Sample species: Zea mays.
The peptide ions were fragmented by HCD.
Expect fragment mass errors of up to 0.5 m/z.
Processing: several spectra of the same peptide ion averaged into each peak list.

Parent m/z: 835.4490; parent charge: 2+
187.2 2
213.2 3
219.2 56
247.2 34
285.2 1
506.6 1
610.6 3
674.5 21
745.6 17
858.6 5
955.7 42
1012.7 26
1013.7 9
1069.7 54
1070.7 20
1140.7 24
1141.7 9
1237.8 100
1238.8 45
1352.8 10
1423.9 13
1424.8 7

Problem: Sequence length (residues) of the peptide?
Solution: A total of 17 residues.

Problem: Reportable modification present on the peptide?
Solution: No, nothing to report.

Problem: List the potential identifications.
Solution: FVADPAGGPLAAELSVR (confidence 99%)

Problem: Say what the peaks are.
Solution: 1237.8 (y13), 219.2 (a2), 1069.7 (y11), 1238.8 (y13 iso1), 955.7 (y9), 247.2 (b2), 1012.7 (y10), 1140.7 (y12), 674.5 (y6), 1070.7 (y11 iso1), 745.6 (y7), 1423.9 (y15), 1352.8 (y14), 1141.7 (y12 iso1), 1013.7 (y10 iso1), 1424.8 (y15 iso1), 858.6 (y8), 610.6 (y13-H2O^2)

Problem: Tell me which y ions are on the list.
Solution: y6, y7, y8, y9, y10, y11, y12, y13, y14 and y15.